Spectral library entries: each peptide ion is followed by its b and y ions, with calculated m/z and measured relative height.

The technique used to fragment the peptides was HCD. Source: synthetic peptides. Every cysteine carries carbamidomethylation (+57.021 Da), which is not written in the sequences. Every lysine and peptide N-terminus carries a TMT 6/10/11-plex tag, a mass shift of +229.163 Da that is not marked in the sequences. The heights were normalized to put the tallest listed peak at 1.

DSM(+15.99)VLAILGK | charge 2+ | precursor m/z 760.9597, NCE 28
m/z: 345.20; intensity: 0.480; annotation: b(1)
m/z: 376.28; intensity: 0.250; annotation: y(1)
m/z: 432.23; intensity: 0.210; annotation: b(2)
m/z: 433.30; intensity: 1.000; annotation: y(2)
m/z: 546.38; intensity: 1.000; annotation: y(3)
m/z: 579.26; intensity: 0.190; annotation: b(3)
m/z: 659.47; intensity: 0.570; annotation: y(4)
m/z: 678.33; intensity: 0.440; annotation: b(4)
m/z: 730.50; intensity: 0.710; annotation: y(5)
m/z: 791.42; intensity: 0.480; annotation: b(5)
m/z: 843.59; intensity: 0.450; annotation: y(6)
m/z: 862.45; intensity: 0.390; annotation: b(6)
m/z: 942.65; intensity: 0.140; annotation: y(7)
m/z: 975.54; intensity: 0.390; annotation: b(7)
m/z: 1088.62; intensity: 0.330; annotation: b(8)
m/z: 1145.64; intensity: 0.070; annotation: b(9)
m/z: 1176.72; intensity: 0.120; annotation: y(9)

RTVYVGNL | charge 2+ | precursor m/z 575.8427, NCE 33
m/z: 132.10; intensity: 0.070; annotation: y(1)
m/z: 246.14; intensity: 0.140; annotation: y(2)
m/z: 303.17; intensity: 0.070; annotation: y(3)
m/z: 375.23; intensity: 0.190; annotation: b(4) 2+
m/z: 386.27; intensity: 0.030; annotation: b(1)
m/z: 402.23; intensity: 0.030; annotation: y(4)
m/z: 424.76; intensity: 0.270; annotation: b(5) 2+
m/z: 453.27; intensity: 0.290; annotation: b(6) 2+
m/z: 487.32; intensity: 0.020; annotation: b(2)
m/z: 510.30; intensity: 1.000; annotation: b(7) 2+
m/z: 565.30; intensity: 0.020; annotation: y(5)
m/z: 586.39; intensity: 0.070; annotation: b(3)
m/z: 749.45; intensity: 0.150; annotation: b(4)
m/z: 848.52; intensity: 0.150; annotation: b(5)
m/z: 905.54; intensity: 0.200; annotation: b(6)
m/z: 1019.58; intensity: 0.110; annotation: b(7)

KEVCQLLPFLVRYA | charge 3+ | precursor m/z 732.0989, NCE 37
m/z: 253.12; intensity: 0.030; annotation: y(2)
m/z: 294.22; intensity: 0.020; annotation: b(1) 2+
m/z: 358.74; intensity: 0.250; annotation: b(2) 2+
m/z: 408.27; intensity: 0.090; annotation: b(3) 2+
m/z: 409.22; intensity: 0.040; annotation: y(3)
m/z: 433.25; intensity: 0.070; annotation: y(7) 2+
m/z: 488.29; intensity: 0.230; annotation: b(4) 2+
m/z: 508.29; intensity: 0.050; annotation: y(4)
m/z: 552.32; intensity: 1.000; annotation: b(5) 2+
m/z: 587.43; intensity: 0.020; annotation: b(1)
m/z: 608.86; intensity: 0.710; annotation: b(6) 2+
m/z: 621.37; intensity: 0.080; annotation: y(5)
m/z: 665.40; intensity: 0.400; annotation: b(7) 2+
m/z: 713.93; intensity: 0.020; annotation: b(8) 2+
m/z: 716.47; intensity: 0.040; annotation: b(2)
m/z: 768.44; intensity: 0.110; annotation: y(6)
m/z: 787.46; intensity: 0.060; annotation: b(9) 2+
m/z: 815.54; intensity: 0.020; annotation: b(3)
m/z: 844.00; intensity: 0.020; annotation: b(10) 2+
m/z: 865.49; intensity: 0.870; annotation: y(7)
m/z: 975.57; intensity: 0.030; annotation: b(4)
m/z: 978.58; intensity: 0.150; annotation: y(8)
m/z: 1091.66; intensity: 0.080; annotation: y(9)
m/z: 1103.63; intensity: 0.050; annotation: b(5)
m/z: 1216.71; intensity: 0.050; annotation: b(6)
m/z: 1219.72; intensity: 0.040; annotation: y(10)
m/z: 1329.80; intensity: 0.020; annotation: b(7)
m/z: 1379.75; intensity: 0.050; annotation: y(11)
m/z: 1478.82; intensity: 0.020; annotation: y(12)
m/z: 1607.86; intensity: 0.010; annotation: y(13)

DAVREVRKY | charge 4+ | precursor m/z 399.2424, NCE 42
m/z: 182.08; intensity: 0.070; annotation: y(1)
m/z: 336.21; intensity: 0.290; annotation: b(4) 2+
m/z: 345.20; intensity: 1.000; annotation: b(1)
m/z: 348.22; intensity: 0.030; annotation: y(3) 2+
m/z: 352.54; intensity: 0.030; annotation: b(7) 3+
m/z: 397.76; intensity: 0.220; annotation: y(4) 2+
m/z: 400.73; intensity: 0.170; annotation: b(5) 2+
m/z: 416.23; intensity: 0.630; annotation: b(2)
m/z: 462.28; intensity: 0.060; annotation: y(5) 2+
m/z: 515.30; intensity: 0.120; annotation: b(3)
m/z: 528.31; intensity: 0.040; annotation: b(7) 2+
m/z: 539.34; intensity: 0.120; annotation: y(2)

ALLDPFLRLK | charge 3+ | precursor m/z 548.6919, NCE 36
m/z: 301.21; intensity: 0.050; annotation: b(1)
m/z: 376.28; intensity: 0.040; annotation: y(1)
m/z: 379.78; intensity: 0.010; annotation: y(4) 2+
m/z: 414.29; intensity: 0.050; annotation: b(2)
m/z: 489.36; intensity: 0.040; annotation: y(2)
m/z: 501.84; intensity: 1.000; annotation: y(6) 2+
m/z: 527.38; intensity: 0.030; annotation: b(3)
m/z: 642.40; intensity: 0.360; annotation: b(4)

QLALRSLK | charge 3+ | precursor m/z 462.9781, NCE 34
m/z: 358.23; intensity: 0.560; annotation: b(1)
m/z: 366.75; intensity: 0.040; annotation: y(4) 2+
m/z: 376.28; intensity: 1.000; annotation: y(1)
m/z: 406.27; intensity: 0.550; annotation: b(5) 2+
m/z: 423.29; intensity: 0.050; annotation: y(5) 2+
m/z: 449.79; intensity: 0.160; annotation: b(6) 2+
m/z: 458.81; intensity: 0.160; annotation: y(6) 2+
m/z: 471.31; intensity: 0.520; annotation: b(2)
m/z: 489.36; intensity: 0.480; annotation: y(2)
m/z: 506.33; intensity: 0.130; annotation: b(7) 2+
m/z: 542.35; intensity: 0.840; annotation: b(3)
m/z: 576.39; intensity: 0.890; annotation: y(3)
m/z: 655.43; intensity: 0.180; annotation: b(4)